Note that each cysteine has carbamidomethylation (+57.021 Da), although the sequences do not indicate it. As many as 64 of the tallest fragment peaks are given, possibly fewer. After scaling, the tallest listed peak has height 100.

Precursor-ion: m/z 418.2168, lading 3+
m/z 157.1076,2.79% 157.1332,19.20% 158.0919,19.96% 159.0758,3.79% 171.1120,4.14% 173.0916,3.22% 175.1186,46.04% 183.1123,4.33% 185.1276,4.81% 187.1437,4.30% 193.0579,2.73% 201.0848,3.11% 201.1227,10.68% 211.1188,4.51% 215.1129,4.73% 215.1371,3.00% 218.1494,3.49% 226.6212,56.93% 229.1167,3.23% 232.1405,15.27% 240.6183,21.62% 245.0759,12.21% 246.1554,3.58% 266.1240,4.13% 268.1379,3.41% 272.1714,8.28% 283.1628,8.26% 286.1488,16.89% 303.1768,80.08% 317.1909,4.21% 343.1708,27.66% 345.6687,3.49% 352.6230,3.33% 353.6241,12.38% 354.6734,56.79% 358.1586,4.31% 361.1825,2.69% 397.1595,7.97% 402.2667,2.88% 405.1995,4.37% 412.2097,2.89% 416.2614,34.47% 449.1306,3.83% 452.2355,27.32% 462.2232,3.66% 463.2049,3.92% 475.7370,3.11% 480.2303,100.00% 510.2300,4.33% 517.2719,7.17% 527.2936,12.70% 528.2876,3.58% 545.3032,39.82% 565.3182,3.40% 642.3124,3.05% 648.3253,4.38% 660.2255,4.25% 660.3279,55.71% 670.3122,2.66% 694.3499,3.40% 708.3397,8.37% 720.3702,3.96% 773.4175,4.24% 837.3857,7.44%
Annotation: {"175.1186": "y1", "232.1405": "y2", "303.1768": "y3", "416.2614": "y4", "545.3032": "y5", "660.3279": "y6", "773.4175": "y7", "343.1708": "b3", "480.2303": "b4", "240.6183": "b4^2", "708.3397": "b6", "354.6734": "b6^2", "837.3857": "b7", "475.7370": "b8^2", "157.1076": "y1-H2O", "158.0919": "y1-NH3", "215.1129": "y2-NH3", "286.1488": "y3-NH3", "527.2936": "y5-H2O", "642.3124": "y6-H2O", "211.1188": "b2-NH3", "462.2232": "b4-H2O", "463.2049": "b4-NH3", "345.6687": "b6-H2O^2", "452.2355": "a4", "412.2097": "precursor-H2O^3", "157.1332": "int LA-CO", "185.1276": "int LA", "201.1227": "int LD-CO", "229.1167": "int LD", "245.0759": "int DE", "358.1586": "int LDE"}
Interpretation: ARDHLDELAGR
Reliability: secure
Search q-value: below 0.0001
Order not shown by the fragments: A1-D3

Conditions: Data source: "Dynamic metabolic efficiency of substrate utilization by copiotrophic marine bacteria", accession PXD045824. Species listed for the study: Alteromonas macleodii and Ruegeria pomeroyi DSS-3. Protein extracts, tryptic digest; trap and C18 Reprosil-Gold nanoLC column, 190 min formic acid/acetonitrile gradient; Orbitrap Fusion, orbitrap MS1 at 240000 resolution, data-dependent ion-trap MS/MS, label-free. Conditions of this sample: strain: DSS-3; material: cells; medium: acetate. Enzyme used for proteolysis: trypsin. Tandem mass spectra were obtained on Orbitrap Fusion.